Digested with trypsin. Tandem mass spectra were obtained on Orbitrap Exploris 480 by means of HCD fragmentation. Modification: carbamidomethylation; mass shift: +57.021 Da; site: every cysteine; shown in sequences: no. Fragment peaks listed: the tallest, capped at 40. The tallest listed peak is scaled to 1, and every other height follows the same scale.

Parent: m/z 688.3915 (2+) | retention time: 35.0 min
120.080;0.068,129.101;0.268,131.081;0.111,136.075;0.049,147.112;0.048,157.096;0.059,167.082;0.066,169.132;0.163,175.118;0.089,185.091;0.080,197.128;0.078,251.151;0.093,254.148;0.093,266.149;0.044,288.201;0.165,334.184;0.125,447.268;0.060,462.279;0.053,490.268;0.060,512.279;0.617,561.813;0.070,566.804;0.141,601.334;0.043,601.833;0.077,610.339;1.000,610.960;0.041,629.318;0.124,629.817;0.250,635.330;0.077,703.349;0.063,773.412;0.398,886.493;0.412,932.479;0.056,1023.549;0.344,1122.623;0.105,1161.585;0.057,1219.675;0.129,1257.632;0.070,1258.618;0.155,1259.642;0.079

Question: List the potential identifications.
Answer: GVPVHINIEEIR, high, 99%

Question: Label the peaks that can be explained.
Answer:
- 610.339: y10++
- 512.279: y8++
- 886.493: y7
- 773.412: y6
- 1023.549: y8
- 129.101: a2
- 288.201: y2
- 169.132: int. VP-CO
- 1219.675: y10
- 334.184: int. PVH
- 1122.623: y9
- 251.151: int. HI
- 254.148: b3
- 175.118: y1
- 197.128: int. VP
- 561.813: y9++
- 447.268: int. PVHI
- 157.096: b2
- 601.334: b11++

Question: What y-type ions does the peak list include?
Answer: y1, y2, y6, y7, y8, y9 and y10.

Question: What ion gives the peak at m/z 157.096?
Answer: The ion observed at m/z 157.096 is b2. It represents the first 2 residues (GV), charge 1+.

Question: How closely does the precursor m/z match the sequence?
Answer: The calculated m/z is 688.3883, so the error is +4.7 ppm.

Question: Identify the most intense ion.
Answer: The m/z 610.339 peak is y10++, meaning the last 10 residues (PVHINIEEIR), charge 2+.